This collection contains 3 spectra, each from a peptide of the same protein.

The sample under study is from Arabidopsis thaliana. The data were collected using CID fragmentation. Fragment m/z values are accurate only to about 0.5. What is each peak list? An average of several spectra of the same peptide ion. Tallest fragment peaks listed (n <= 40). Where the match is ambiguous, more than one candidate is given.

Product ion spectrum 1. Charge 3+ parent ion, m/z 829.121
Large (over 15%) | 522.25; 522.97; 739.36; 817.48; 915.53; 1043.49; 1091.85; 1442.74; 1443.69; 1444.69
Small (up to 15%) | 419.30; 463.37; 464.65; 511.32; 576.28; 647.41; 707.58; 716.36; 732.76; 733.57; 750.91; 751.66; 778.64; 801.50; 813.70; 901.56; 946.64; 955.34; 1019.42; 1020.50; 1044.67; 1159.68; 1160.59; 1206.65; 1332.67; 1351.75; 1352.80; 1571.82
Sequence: [iTRAQ8plex]-SAIRPVDPSVSSAPGLAQLC[Carbamidomethyl]R, probability 0.99
Marked peaks:
  522.25 b7 2+
  1442.74 y14
  1443.69 y14 iso1
  1043.49 b7
  817.48 y7
  707.58 b11 2+
  1159.68 y11
  750.91 b12 2+
  1044.67 b7 iso1
  647.41 y5
  801.50 a5
  1160.59 y11 iso1
  1571.82 b13
  463.37 b2

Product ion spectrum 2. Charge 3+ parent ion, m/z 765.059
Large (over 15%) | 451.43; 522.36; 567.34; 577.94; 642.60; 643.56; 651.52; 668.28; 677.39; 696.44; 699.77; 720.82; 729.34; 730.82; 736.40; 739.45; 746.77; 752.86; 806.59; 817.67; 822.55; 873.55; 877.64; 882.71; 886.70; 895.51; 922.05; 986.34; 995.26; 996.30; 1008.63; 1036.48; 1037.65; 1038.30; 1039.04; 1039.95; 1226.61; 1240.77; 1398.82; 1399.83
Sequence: [iTRAQ8plex]-YVEWSANMLDEEAK[iTRAQ8plex], probability 0.99
Marked peaks:
  451.43 y1
  522.36 y2
  643.56 b8 2+
  922.05 b13 2+
  886.70 b12 2+
  651.52 y3
  567.34 b2
  877.64 b12-H2O 2+
  895.51 y5
  699.77 b9 2+
  696.44 b3
  1008.63 y6
  577.94 b7 2+
  1398.82 b9

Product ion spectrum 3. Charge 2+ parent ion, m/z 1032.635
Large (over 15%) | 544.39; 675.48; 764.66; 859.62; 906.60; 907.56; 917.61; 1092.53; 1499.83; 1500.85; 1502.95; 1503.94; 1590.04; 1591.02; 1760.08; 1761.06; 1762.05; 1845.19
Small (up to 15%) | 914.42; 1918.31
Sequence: [iTRAQ8plex]-VASIQNQLAALSLK[iTRAQ8plex], probability 0.99
Marked peaks:
  1502.95 y11
  764.66 y4
  906.60 y6
  1590.04 y12
  1503.94 y11 iso1
  675.48 b4
  917.61 b6
  907.56 y6 iso1
  1500.85 b12
  544.39 b3-H2O
  1591.02 y12 iso1

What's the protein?
Ribonuclease TUDOR 2 (TSN2, Q9FLT0).

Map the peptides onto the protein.
YVEWSANMLDEEAK (335-348), VASIQNQLAALSLK (756-769), SAIRPVDPSVSSAPGLAQLCR (831-851).

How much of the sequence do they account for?
5% (49 of 985 residues).